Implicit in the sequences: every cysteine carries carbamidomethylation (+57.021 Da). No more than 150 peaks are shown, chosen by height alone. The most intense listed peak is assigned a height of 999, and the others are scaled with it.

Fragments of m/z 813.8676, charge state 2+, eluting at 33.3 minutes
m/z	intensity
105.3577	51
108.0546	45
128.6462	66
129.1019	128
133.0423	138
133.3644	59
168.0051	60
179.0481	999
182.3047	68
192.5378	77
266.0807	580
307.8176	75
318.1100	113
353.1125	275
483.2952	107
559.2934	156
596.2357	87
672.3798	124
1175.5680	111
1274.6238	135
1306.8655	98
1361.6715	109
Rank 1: IKDAMICAGASGVSSC
Match probability: 0.90
PTMs: only the fixed ones
Calculated mass: 1625.7211 Da
Error: -0.3 ppm
Bond coverage: 7 of 15
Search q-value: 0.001
Precursor neutral mass: 1625.721 Da
Peptide ends: one end was not made by the enzyme
Ion assignments: 133.0423 = imm. C(cam), 179.0481 = y1, 266.0807 = y2, 318.1100 = internal DAM, 353.1125 = y3, 559.2934 = b5, 596.2357 = y6, 672.3798 = b6, 1175.5680 = b12, 1274.6238 = b13, 1361.6715 = b14

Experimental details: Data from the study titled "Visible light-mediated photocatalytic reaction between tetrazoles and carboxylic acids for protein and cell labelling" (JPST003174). Sample details: material: chymotrypsinogen protein. The protease used was trypsin. MS2 fragmentation method: HCD.